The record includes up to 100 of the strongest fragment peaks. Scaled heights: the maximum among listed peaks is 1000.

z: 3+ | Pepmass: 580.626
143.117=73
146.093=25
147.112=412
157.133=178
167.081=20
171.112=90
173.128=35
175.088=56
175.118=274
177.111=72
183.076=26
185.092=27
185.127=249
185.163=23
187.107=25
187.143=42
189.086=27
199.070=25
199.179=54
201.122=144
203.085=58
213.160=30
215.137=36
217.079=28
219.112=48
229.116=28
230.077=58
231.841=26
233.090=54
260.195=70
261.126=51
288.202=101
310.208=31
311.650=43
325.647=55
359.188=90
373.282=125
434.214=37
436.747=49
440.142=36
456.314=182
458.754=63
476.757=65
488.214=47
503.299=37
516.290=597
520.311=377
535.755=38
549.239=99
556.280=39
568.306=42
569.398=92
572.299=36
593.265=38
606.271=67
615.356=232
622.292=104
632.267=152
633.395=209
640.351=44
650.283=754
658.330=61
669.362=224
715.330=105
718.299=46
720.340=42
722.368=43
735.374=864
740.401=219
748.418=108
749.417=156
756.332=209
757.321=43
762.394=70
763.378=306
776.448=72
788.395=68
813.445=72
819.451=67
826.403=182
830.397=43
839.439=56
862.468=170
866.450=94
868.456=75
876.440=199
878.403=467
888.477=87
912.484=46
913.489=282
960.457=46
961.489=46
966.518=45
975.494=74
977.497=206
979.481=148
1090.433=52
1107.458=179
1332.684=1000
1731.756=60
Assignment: YNRDTLDNDIM(ox)LIK
Assignment confidence: almost certain, 99%
Matched intensity: 44% | Cleavages seen: 11 of 13 | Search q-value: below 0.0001 | Taxon: Homo sapiens | Neutral mass: 1738.856 Da
Marked peaks: y1 = 147.112, y3++ = 187.143, y2 = 260.195, b5++ = 325.647, y3 = 373.282, b3 = 434.214, y4-CH4SO = 456.314, b8-NH3++ = 488.214, y4-NH3 = 503.299, y4 = 520.311, b4 = 549.239, y5-CH4SO = 569.398, a5 = 622.292, b5-H2O = 632.267, y5 = 633.395, b5 = 650.283, a6 = 735.374, y6 = 748.418, b6 = 763.378, y7 = 862.468, b7 = 878.403, y8-CH4SO = 913.489, y8-NH3 = 960.457, y8 = 977.497, b9-NH3 = 1090.433, b9 = 1107.458

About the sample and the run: Origin (species): Homo sapiens. The proteins were cleaved with trypsin. Instrument used: Q Exactive.